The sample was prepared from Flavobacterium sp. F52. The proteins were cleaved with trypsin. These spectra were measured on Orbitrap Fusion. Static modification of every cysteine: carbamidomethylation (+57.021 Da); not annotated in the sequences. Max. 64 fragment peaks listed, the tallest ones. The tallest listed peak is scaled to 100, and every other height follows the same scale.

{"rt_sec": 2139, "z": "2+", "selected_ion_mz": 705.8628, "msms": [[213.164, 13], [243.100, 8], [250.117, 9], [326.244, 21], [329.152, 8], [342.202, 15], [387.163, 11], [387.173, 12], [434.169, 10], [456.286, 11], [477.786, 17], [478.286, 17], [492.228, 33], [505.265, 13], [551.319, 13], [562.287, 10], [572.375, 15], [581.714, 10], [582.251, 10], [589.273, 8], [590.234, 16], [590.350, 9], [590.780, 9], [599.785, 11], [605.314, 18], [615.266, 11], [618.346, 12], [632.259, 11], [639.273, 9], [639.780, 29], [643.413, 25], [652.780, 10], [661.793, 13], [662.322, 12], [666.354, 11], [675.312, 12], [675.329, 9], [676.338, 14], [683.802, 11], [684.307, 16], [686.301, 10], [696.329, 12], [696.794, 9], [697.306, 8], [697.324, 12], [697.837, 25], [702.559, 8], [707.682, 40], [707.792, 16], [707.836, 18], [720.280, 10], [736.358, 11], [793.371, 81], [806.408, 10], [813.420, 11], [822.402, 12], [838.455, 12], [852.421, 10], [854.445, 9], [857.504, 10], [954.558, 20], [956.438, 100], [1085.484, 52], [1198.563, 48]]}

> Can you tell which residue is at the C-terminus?
The residue is lysine (K).

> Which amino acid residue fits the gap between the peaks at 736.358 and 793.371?
Gap 57.013: glycine (G), residue mass 57.021.

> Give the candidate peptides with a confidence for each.
IVLEYGMLSEEK
Certainty: secure, 99%

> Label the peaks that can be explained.
* 326.244 = b3
* 342.202 = internal-VLE
* 492.228 = y4
* 505.265 = internal-VLEY
* 590.350 = a5
* 590.780 = y10-H2O++
* 599.785 = y10++
* 605.314 = y5
* 618.346 = b5
* 736.358 = y6
* 793.371 = y7
* 806.408 = b7
* 956.438 = y8
* 1085.484 = y9
* 1198.563 = y10

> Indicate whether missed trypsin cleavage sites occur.
No, none.

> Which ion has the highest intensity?
m/z 956.438 is y8: the last 8 residues (YGMLSEEK), charge 1+.

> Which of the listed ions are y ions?
y4, y5, y6, y7, y8, y9 and y10.